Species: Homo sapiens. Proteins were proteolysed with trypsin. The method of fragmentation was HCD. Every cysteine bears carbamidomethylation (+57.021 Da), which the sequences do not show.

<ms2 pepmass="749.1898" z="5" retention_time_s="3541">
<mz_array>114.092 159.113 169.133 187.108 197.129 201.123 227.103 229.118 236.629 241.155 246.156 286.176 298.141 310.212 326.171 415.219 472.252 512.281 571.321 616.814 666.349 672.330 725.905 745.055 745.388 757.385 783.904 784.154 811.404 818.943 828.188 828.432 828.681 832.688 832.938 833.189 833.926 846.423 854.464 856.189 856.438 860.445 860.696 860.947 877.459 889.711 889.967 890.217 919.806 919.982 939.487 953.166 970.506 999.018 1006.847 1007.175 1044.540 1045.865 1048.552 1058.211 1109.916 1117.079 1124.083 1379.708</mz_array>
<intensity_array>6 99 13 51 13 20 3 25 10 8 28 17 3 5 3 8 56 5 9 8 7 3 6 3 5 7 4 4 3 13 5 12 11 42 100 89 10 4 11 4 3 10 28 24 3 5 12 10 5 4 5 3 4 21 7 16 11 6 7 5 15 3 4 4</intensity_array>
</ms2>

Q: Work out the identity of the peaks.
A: y2 at 246.156, y4 at 472.252, y4 2+ at 236.629, y5 at 571.321, y7 at 757.385, y13 2+ at 725.905, y14 2+ at 818.943, y15 2+ at 854.464, y16 2+ at 919.982, y17 2+ at 970.506, y18 2+ at 999.018, y18 3+ at 666.349, y19 2+ at 1048.552, y20 2+ at 1117.079, y20 3+ at 745.055, y23 3+ at 877.459, y24 3+ at 939.487, y26 3+ at 1006.847, y27 3+ at 1044.540, y29 3+ at 1109.916, b2 at 187.108, b3 at 286.176, b4 at 415.219, a2 at 159.113, internal PV-CO at 169.133, internal PV at 197.129, internal LS at 201.123, internal EP at 227.103, internal VE at 229.118, internal PEA at 298.141, internal PVL at 310.212, internal VEP at 326.171, y20 3+ isotope at 745.388, y26 3+ isotope at 1007.175

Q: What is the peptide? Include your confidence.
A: SVVEPVLSDWHFLHVGTMAWVRIPVEGEVPEAR
ID confidence: confident, 99%

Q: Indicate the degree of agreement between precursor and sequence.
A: m/z calculated: 749.1900. Resulting error: -0.3 ppm.

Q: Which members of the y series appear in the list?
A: y2, y4, y5, y7, y13, y14, y15, y16, y17, y18, y19, y20, y23, y24, y26, y27 and y29.